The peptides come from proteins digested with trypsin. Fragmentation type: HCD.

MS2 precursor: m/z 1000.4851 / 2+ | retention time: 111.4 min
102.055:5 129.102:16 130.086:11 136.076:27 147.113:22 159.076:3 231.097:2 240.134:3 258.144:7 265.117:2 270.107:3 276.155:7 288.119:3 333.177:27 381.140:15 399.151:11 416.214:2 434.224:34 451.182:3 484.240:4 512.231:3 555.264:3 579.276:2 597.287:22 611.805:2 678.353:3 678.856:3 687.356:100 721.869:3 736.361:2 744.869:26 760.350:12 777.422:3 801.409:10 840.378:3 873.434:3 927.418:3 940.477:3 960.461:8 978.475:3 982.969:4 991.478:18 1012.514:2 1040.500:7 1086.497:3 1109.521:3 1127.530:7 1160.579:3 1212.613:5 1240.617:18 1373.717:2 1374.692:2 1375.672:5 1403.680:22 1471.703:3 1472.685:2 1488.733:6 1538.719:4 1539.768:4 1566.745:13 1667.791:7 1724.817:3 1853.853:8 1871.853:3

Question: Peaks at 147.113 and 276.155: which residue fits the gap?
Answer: A residue mass of 129.043, that of glutamate (E), matches the observed gap of 129.042.

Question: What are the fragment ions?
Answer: y(12)++ = 687.356; y(4) = 434.224; immonium Y = 136.076; y(3) = 333.177; y(13)++ = 744.869; b(13) = 1403.680; y(5) = 597.287; y(1) = 147.113; precursor-H2O++ = 991.478; b(12) = 1240.617; y(1)-H2O = 129.102; b(4)-H2O = 381.140; b(14) = 1566.745; y(6) = 760.350; b(4) = 399.151; y(1)-NH3 = 130.086; y(14)++ = 801.409; b(17) = 1853.853; y(8) = 960.461; y(2) = 276.155; y(2)-H2O = 258.144; b(10) = 1040.500; b(15) = 1667.791; b(11) = 1127.530; y(13) = 1488.733; a(12) = 1212.613; immonium E = 102.055; a(5) = 484.240; y(10) = 1160.579; b(5) = 512.231; internal-GTE = 288.119; b(16) = 1724.817; y(7) = 873.434; y(12)-H2O++ = 678.353; y(12)-H2O++ iso1 = 678.856; internal-GT = 159.076; b(9) = 927.418; b(8) = 840.378; internal-YTGE = 451.182; y(13)-NH3 = 1471.703; b(11)-H2O++ = 555.264; b(11)-H2O = 1109.521; b(3) = 270.107; b(12)-H2O++ = 611.805; internal-YT = 265.117; internal-TE = 231.097; y(13)-NH3++ = 736.361; y(5)-H2O = 579.276; y(4)-H2O = 416.214

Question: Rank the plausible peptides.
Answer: {"[-17.0265]-QGTEIDGRSISLYYTGEK": "99%"}

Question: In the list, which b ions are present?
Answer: b3, b4, b5, b8, b9, b10, b11, b12, b13, b14, b15, b16 and b17.

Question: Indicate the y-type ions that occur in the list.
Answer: y1, y2, y3, y4, y5, y6, y7, y8, y10, y12, y13 and y14.

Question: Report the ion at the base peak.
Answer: Ion: y(12)++. m/z: 687.356. Corresponds to the last 12 residues (GRSISLYYTGEK), charge 2+.

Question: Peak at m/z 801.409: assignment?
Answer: The annotation at m/z 801.409 is y(14)++, which stands for the last 14 residues (IDGRSISLYYTGEK), charge 2+.